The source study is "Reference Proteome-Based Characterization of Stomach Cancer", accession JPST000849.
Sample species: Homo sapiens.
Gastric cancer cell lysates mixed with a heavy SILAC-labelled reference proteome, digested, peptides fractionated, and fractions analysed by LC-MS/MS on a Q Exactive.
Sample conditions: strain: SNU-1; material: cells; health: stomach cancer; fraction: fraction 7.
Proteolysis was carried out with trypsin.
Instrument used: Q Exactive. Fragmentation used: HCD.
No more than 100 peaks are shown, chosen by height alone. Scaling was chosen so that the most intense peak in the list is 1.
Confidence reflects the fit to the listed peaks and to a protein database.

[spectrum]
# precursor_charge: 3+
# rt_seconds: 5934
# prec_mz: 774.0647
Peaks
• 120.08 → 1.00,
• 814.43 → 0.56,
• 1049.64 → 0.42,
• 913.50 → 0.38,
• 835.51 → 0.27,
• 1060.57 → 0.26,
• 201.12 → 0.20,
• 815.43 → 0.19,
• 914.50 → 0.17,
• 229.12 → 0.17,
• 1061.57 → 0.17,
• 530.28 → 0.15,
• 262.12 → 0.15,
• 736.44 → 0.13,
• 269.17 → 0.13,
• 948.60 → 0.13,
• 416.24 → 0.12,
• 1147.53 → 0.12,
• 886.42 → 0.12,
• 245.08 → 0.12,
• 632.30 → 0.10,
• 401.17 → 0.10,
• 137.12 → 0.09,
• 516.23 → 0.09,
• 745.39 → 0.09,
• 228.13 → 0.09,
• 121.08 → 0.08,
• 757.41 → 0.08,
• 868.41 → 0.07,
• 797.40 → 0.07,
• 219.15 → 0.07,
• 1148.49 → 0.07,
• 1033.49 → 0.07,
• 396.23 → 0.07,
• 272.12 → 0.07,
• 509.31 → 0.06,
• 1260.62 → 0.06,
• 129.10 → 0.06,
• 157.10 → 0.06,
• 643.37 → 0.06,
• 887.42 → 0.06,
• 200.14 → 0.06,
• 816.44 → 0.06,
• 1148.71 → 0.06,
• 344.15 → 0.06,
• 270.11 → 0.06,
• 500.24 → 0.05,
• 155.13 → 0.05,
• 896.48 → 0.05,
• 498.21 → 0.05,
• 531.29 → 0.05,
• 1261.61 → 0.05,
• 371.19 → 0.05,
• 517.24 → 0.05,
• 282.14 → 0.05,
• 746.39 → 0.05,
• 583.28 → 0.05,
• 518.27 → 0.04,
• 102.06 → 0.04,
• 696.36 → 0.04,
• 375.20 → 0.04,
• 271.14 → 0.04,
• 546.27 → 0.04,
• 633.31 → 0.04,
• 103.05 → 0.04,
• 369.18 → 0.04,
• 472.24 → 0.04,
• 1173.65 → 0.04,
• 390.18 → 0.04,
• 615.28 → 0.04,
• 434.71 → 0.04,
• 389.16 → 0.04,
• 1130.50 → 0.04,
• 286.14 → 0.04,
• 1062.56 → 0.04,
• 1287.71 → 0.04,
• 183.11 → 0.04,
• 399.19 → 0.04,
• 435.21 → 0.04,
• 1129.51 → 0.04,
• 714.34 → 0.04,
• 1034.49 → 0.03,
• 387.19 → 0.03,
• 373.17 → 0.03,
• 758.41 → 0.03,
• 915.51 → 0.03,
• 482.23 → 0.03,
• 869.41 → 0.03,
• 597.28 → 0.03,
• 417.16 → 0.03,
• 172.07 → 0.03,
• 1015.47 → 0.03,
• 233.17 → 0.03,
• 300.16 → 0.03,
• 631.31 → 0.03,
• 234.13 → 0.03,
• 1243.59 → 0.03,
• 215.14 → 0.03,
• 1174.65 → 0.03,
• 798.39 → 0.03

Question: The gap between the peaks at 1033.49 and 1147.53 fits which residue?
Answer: The peaks are 114.04 apart, matching asparagine (N) with residue mass 114.04.

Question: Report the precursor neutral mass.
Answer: 2319.172 Da. Working: subtract the proton mass 1.00728 from the m/z, then multiply by 3.

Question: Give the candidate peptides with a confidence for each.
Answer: VEGTEPTTAFNLFVGNLNFNK[+8.0142] (firm, 99%)

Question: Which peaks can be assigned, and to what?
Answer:
m/z 120.08: imm F
m/z 814.43: y7
m/z 913.50: y8
m/z 1060.57: y9
m/z 201.12: a2
m/z 815.43: y7 13C
m/z 914.50: y8 13C
m/z 229.12: b2
m/z 1061.57: y9 13C
m/z 530.28: y4
m/z 262.12: internal-FN
m/z 269.17: y2
m/z 416.24: y3
m/z 1147.53: b11
m/z 886.42: b9
m/z 632.30: internal-PTTAFN
m/z 137.12: y1-H2O
m/z 516.23: b5
m/z 228.13: internal-NL
m/z 121.08: imm F 13C
m/z 757.41: y6
m/z 868.41: b9-H2O
m/z 1033.49: b10
m/z 1260.62: b12
m/z 129.10: internal-VG-CO
m/z 157.10: internal-VG
m/z 643.37: y5
m/z 887.42: b9 13C
m/z 200.14: internal-NL-CO
m/z 816.44: y7 13C2
m/z 155.13: y1
m/z 896.48: y8-NH3
m/z 531.29: y4 13C
m/z 1261.61: b12 13C
m/z 371.19: internal-PTTA
m/z 517.24: b5 13C
m/z 282.14: internal-PTT-H2O
m/z 102.06: imm E
m/z 375.20: internal-FNL
m/z 271.14: internal-VGN
m/z 633.31: internal-PTTAFN 13C
m/z 369.18: b4-H2O
m/z 1173.65: y10
m/z 1130.50: b11-NH3
m/z 286.14: b3
m/z 1287.71: y11
m/z 1129.51: b11-H2O
m/z 1034.49: b10 13C
m/z 387.19: b4
m/z 758.41: y6 13C
m/z 915.51: y8 13C2
m/z 869.41: b9-H2O 13C
m/z 417.16: internal-EGTE
m/z 172.07: internal-GN
m/z 1015.47: b10-H2O
m/z 300.16: internal-PTT
m/z 1243.59: b12-NH3
m/z 1174.65: y10 13C

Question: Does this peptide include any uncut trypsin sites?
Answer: None.

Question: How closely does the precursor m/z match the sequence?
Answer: m/z calculated: 774.0615. Resulting error: +4.1 ppm.

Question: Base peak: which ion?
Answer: The identity of the m/z 120.08 peak is imm F: the immonium ion of phenylalanine.